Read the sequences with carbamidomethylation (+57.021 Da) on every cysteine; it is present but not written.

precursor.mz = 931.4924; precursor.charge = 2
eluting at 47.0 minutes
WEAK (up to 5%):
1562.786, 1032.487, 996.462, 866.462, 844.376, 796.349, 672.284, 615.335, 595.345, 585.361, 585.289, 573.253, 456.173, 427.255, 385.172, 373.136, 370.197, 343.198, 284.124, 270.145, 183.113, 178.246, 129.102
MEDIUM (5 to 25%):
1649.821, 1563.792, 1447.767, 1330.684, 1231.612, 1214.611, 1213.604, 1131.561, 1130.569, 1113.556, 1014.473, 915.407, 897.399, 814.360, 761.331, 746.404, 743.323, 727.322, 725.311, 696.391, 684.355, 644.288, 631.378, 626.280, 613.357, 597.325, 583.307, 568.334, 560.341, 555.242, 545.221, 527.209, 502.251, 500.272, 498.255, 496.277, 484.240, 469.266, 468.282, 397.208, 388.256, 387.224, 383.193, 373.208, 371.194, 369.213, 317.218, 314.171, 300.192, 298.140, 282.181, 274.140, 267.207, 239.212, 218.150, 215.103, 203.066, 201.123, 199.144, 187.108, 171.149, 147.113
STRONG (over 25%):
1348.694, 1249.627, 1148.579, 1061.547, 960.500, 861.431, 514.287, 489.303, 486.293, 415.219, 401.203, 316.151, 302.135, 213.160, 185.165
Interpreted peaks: 147.113: y1 +K, 218.150: y2 +A, 317.218: y3 +V, 388.256: y4 +A, 489.303: y5 +T, 560.341: y6 +A, 631.378: y7 +A, 746.404: y8 +D, 861.431: y9 +N[Deamidated], 960.500: y10 +V, 1061.547: y11 +T, 1148.579: y12 +S, 1249.627: y13 +T, 1348.694: y14 +V, 1447.767: y15 +V, 1562.786: y16 +D, 1649.821: y17 +S, 213.160: b2 +VL, 300.192: b3 +S, 415.219: b4 +D, 514.287: b5 +V, 613.357: b6 +V, 1231.612: b12, 129.102: y1-H2O, 201.123: y2-NH3, 1130.569: y12-H2O, 1131.561: y12-NH3, 1330.684: y14-H2O, 282.181: b3-H2O, 397.208: b4-H2O, 496.277: b5-H2O, 595.345: b6-H2O, 696.391: b7-H2O, 1213.604: b12-H2O, 185.165: a2, 387.224: a4, 486.293: a5, 585.361: a6, 171.149: internal VV-CO, 187.108: internal DV-CO, 199.144: internal VV, 203.066: internal SD, 215.103: internal DV, 284.124: internal SDV-H2O, 298.140: internal LSD-H2O, 302.135: internal SDV, 314.171: internal DVV, 316.151: internal LSD, 343.198: internal ATAV, 373.136: internal N[Deamidated]DAA, 401.203: internal SDVV, 1214.611: b12-H2O 13C, 1563.792: y16 13C
Peptide call: VLSDVVTSTVN[Deamidated]DAATAVAK, 99%
Chemical formula: C79H136N20O31 | Precursor error: +1.2 ppm | Share of listed intensity explained: 79% | Backbone bonds with an ion: 17 of 18 | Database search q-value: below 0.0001 | Neutral mass: 1860.970 Da | Order taken from the database: V1-L2

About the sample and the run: Sample from Prevotella intermedia ATCC 25611 = DSM 20706. Sample conditions: strain: ATCC 25611. The digesting enzyme was trypsin. Run on Orbitrap Fusion Lumos.